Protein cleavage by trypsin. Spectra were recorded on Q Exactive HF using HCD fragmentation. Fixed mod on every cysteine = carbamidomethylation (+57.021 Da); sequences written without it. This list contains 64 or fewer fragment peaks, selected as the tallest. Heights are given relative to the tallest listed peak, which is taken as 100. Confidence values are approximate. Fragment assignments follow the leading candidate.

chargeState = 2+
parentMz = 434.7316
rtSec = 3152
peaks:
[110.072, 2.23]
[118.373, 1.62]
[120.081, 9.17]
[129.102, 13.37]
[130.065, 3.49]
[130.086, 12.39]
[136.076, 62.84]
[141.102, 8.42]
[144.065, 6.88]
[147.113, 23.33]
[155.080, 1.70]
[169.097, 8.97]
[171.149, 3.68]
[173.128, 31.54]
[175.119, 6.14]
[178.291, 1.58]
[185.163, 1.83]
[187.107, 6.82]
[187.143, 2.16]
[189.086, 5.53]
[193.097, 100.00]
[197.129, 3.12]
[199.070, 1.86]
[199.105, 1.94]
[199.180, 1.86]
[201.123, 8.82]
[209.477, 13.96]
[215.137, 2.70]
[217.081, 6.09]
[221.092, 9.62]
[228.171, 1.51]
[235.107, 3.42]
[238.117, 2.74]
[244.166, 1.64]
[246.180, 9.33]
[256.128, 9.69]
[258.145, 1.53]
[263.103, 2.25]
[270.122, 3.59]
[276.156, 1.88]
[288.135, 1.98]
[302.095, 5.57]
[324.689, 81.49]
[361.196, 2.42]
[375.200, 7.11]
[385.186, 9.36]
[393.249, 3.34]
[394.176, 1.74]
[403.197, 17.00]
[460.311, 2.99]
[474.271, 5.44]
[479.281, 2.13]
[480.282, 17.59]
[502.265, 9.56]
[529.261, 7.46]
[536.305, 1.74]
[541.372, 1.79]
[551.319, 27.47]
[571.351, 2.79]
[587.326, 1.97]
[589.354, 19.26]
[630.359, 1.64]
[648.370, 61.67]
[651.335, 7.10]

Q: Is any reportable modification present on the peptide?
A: No modifications to list.

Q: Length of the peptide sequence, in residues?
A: It has 8 residues.

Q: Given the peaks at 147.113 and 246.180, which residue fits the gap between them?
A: The gap equals 99.067 and corresponds to valine (V), which has a residue mass of 99.068.

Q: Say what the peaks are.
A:
* 147.113 = y1+ +K
* 246.180 = y2+ +V
* 393.249 = y3+ +F
* 480.282 = y4+ +S
* 551.319 = y5+ +A
* 648.370 = y6+ +P
* 324.689 = y6++
* 221.092 = b2+ +GY
* 129.102 = y1-H2O+
* 130.086 = y1-NH3+
* 228.171 = y2-H2O+
* 630.359 = y6-H2O+
* 193.097 = a2+
* 141.102 = int(PA-CO)
* 169.097 = int(PA)
* 235.107 = int(SF)
* 238.117 = int(PAS-H2O)
* 256.128 = int(PAS)
* 403.197 = int(PASF)
* 502.265 = int(PASFV)
* 120.081 = immonium F
* 136.076 = immonium Y

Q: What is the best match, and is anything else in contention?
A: GYPASFVK, 99%

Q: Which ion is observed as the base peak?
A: Identity of m/z 193.097: a2+ - the first 2 residues (GY), charge 1+, minus CO.

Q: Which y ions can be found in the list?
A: y1, y2, y3, y4, y5 and y6.